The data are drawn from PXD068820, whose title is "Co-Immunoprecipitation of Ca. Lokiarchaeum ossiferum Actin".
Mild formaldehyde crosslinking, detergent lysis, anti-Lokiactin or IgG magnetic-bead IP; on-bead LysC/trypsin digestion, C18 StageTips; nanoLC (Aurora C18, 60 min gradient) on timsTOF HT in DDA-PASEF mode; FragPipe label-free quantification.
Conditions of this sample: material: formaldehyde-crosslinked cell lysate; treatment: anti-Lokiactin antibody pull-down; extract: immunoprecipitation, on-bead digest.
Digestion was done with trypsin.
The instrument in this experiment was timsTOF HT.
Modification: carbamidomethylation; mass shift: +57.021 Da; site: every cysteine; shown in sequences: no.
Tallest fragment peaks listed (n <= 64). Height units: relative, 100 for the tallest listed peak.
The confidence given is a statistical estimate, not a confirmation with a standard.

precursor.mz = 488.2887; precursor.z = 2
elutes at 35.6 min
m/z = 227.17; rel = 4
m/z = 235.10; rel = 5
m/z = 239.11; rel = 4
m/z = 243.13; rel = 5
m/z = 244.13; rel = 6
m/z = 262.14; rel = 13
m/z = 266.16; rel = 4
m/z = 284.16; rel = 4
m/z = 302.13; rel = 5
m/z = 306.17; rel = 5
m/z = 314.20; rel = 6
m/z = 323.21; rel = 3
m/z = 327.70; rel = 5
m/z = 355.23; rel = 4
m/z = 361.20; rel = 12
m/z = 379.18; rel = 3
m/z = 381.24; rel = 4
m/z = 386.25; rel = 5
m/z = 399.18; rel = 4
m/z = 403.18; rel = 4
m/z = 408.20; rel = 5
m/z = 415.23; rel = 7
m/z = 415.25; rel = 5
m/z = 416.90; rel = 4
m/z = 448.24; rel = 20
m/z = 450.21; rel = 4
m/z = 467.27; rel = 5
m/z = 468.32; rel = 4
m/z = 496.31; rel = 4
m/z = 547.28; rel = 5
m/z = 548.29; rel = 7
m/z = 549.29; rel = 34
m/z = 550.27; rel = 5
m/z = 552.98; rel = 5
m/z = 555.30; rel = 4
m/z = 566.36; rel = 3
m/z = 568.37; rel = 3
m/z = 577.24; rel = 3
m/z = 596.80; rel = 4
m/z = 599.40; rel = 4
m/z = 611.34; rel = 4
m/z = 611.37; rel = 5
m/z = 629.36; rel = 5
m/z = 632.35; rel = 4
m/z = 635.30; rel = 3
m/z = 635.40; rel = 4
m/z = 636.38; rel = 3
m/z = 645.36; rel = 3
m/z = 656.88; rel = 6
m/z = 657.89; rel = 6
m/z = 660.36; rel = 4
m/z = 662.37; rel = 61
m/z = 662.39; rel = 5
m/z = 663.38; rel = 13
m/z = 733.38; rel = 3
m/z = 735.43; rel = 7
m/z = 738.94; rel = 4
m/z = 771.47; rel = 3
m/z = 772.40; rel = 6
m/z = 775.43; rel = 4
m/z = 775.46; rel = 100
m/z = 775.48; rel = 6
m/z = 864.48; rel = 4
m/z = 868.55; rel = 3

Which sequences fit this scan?
1. SILITSVDK (prob. 99%)

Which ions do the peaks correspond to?
244.13 = y2-H2O | 262.14 = y2 | 302.13 = int(SVD) | 361.20 = y3 | 403.18 = int(TSVD) | 415.25 = int(LITS) | 448.24 = y4 | 549.29 = y5 | 662.37 = y6 | 775.46 = y7

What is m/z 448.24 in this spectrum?
The peak at m/z 448.24 is y4: the last 4 residues (SVDK), charge 1+.

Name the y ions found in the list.
y2, y3, y4, y5, y6 and y7.

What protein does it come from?
Helicase ATP-binding domain-containing protein (NEF87_001046, A0ABY6HQD2), residues 127 to 135.

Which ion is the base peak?
At m/z 775.46 the ion is y7, which denotes the last 7 residues (LITSVDK), charge 1+.